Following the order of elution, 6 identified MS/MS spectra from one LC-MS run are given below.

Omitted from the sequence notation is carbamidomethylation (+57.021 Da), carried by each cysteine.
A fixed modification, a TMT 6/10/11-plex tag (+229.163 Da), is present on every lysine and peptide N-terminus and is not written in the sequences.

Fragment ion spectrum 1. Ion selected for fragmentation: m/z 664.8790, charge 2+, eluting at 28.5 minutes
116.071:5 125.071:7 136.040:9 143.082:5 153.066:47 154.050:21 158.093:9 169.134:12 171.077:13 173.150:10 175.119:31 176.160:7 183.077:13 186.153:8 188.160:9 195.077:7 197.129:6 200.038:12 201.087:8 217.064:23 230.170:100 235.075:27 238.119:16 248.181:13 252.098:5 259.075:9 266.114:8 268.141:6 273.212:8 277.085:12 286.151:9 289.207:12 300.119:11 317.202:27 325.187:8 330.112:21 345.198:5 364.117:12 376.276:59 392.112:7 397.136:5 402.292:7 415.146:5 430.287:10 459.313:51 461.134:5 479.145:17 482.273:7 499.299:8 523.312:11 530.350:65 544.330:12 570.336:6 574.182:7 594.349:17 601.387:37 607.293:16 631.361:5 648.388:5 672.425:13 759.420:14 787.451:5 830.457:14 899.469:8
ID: SINSQAPVQR (0.99)
Error: +1.8 ppm
Assignments: y1-NH3 = 158.093; y1 = 175.119; intact tag = 230.170; y2-NH3 = 286.151; a1 = 289.207; b1 = 317.202; a2 = 402.292; b2 = 430.287; y4-NH3 = 482.273; y4 = 499.299; b3 = 544.330; y5 = 570.336; b4 = 631.361; b5 = 759.420; b6 = 830.457; y8 = 899.469

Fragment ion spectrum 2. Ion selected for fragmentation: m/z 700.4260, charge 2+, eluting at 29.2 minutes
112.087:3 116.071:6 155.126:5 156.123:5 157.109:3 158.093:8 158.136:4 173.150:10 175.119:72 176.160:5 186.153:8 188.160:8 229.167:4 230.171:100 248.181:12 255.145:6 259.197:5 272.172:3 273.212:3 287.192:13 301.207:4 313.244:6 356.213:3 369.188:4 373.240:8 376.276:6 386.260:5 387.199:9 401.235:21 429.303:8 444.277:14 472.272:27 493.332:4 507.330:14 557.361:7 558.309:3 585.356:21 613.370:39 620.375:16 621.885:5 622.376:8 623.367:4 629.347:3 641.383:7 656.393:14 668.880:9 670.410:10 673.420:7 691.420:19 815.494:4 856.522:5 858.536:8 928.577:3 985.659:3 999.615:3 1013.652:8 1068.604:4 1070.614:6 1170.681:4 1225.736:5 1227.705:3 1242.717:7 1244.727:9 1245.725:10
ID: GNAIAKPDR (0.99)
Error: +1.8 ppm; Organism: Emiliania huxleyi
Assignments: immonium R-NH3 = 112.087; y1-H2O = 157.109; y1-NH3 = 158.093; y1 = 175.119; intact tag = 230.171; a1 = 259.197; b1 = 287.192; y3-H2O = 369.188; a2 = 373.240; y3 = 387.199; b2 = 401.235; internal-AK = 429.303; a3 = 444.277; b3 = 472.272; b6^2+ = 507.330; a4 = 557.361; b4 = 585.356; b8^2+ = 613.370; internal-AKPD = 641.383; b5 = 656.393; prec-H2O^2+ = 691.420; y5 = 815.494; y6 = 928.577; a6 = 985.659; y7 = 999.615; b6 = 1013.652; b8 = 1225.736

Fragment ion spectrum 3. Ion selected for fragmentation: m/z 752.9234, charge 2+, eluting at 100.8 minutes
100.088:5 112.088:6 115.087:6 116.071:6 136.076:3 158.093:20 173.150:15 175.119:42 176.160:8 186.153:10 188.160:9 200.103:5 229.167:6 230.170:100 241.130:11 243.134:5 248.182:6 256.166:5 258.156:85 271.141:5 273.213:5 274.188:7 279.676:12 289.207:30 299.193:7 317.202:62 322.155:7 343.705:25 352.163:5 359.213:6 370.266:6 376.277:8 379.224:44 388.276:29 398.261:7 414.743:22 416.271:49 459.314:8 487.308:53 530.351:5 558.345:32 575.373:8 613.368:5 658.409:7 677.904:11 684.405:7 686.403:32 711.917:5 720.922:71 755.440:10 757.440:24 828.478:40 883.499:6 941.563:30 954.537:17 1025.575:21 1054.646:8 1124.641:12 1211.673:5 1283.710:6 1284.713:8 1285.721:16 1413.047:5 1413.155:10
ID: SVAAQAALIEM[Oxidation]R (0.99)
Error: +2.7 ppm; Organism: Emiliania huxleyi
Assignments: immonium R-NH3 = 112.088; y1-NH3 = 158.093; y1 = 175.119; internal-AQ = 200.103; intact tag = 230.170; internal-IE = 243.134; internal-AAL = 256.166; y2-CH4SO = 258.156; internal-AAQ = 271.141; a1 = 289.207; b1 = 317.202; y2 = 322.155; a2 = 388.276; b2-H2O = 398.261; b2 = 416.271; a3 = 459.314; b3 = 487.308; a4 = 530.351; b4 = 558.345; y5-CH4SO = 613.368; a5 = 658.409; y6-CH4SO = 684.405; b5 = 686.403; prec-CH4SO^2+ = 720.922; y7-CH4SO = 755.440; b6 = 757.440; b7 = 828.478; y8-CH4SO = 883.499; b8 = 941.563; y9-CH4SO = 954.537; y10-CH4SO = 1025.575; b9 = 1054.646; y11-CH4SO = 1124.641

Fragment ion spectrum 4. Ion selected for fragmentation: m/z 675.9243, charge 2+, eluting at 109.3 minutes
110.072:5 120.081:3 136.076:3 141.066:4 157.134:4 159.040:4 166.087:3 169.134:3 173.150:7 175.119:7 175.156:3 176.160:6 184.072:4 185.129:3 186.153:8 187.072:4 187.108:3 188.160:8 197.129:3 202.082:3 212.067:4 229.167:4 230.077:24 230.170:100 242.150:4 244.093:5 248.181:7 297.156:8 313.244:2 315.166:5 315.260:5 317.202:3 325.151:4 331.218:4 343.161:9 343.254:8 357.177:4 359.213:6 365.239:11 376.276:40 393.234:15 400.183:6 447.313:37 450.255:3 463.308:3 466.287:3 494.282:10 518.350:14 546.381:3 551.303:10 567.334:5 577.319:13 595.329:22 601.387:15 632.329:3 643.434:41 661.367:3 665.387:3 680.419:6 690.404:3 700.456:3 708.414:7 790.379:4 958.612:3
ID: YTTIPVAK (0.99)
Error: +1.2 ppm
Assignments: immonium Y = 136.076; intact tag = 230.170; a1 = 365.239; y1 = 376.276; b1 = 393.234; y2 = 447.313; a2 = 466.287; b2 = 494.282; y3 = 546.381; a3 = 567.334; b3-H2O = 577.319; b3 = 595.329; y4 = 643.434; a4 = 680.419; b4-H2O = 690.404; b4 = 708.414; y7 = 958.612

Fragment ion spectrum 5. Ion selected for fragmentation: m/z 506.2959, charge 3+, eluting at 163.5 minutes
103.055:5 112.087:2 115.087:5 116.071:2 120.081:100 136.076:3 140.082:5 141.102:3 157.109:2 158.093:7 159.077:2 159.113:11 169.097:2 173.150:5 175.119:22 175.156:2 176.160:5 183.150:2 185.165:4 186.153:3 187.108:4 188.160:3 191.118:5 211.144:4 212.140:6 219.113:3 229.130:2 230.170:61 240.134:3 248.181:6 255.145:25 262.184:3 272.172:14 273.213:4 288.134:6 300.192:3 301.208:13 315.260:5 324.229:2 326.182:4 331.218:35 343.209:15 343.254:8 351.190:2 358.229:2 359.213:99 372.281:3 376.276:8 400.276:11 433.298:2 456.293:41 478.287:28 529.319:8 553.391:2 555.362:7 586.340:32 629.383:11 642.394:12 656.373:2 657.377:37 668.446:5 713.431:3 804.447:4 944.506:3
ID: AVEGAFASVIAPR (0.99)
Error: +3.1 ppm; Organism: Emiliania huxleyi
Assignments: immonium R-NH3 = 112.087; immonium F = 120.081; internal-AP-CO = 141.102; y1-H2O = 157.109; y1-NH3 = 158.093; internal-AS = 159.077; internal-SV-CO = 159.113; internal-AP = 169.097; y1 = 175.119; internal-SV = 187.108; internal-AF-CO = 191.118; internal-AF = 219.113; intact tag = 230.170; y2-NH3 = 255.145; y2 = 272.172; a1 = 273.213; internal-SVI = 300.192; b1 = 301.208; y3-NH3 = 326.182; y3 = 343.209; a2 = 372.281; b2 = 400.276; y4 = 456.293; b3 = 529.319; y5 = 555.362; b4 = 586.340; a5 = 629.383; y6 = 642.394; b5 = 657.377; y7 = 713.431; b6 = 804.447; b8-H2O = 944.506

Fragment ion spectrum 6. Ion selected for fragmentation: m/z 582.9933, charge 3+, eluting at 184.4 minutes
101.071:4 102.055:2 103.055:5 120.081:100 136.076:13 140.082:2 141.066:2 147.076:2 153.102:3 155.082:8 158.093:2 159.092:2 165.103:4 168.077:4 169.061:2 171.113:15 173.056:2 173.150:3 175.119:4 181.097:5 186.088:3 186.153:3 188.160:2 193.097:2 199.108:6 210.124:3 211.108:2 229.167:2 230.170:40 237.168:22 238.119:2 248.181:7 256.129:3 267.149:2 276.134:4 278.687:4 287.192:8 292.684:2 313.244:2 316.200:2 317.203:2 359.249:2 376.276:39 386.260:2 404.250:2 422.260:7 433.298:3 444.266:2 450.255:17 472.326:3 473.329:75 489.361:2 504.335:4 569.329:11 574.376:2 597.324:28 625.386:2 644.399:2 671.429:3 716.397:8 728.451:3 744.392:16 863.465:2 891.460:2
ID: GYFFFQGPTPK (0.99)
Error: +1.9 ppm
Assignments: immonium Q = 101.071; immonium F = 120.081; immonium Y = 136.076; internal-GP = 155.082; internal-QG-CO = 158.093; internal-PT-CO = 171.113; internal-PT-H2O = 181.097; internal-QG = 186.088; internal-PT = 199.108; intact tag = 230.170; y2^2+ = 237.168; internal-GPT-H2O = 238.119; internal-GPT = 256.129; internal-FQ = 276.134; y3-H2O^2+ = 278.687; b1 = 287.192; y1-NH3 = 359.249; y1 = 376.276; a2 = 422.260; b2 = 450.255; y2 = 473.329; a3 = 569.329; y3 = 574.376; b3 = 597.324; y4 = 671.429; a4 = 716.397; y5 = 728.451; b4 = 744.392; a5 = 863.465; b5 = 891.460

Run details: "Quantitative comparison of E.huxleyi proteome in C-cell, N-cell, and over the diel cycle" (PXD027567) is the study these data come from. Sample: Emiliania huxleyi. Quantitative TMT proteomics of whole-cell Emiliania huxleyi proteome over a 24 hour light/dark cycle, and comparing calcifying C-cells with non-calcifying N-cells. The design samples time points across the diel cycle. Proteins were digested with trypsin. Spectra from Q Exactive HF, fragmentation method HCD.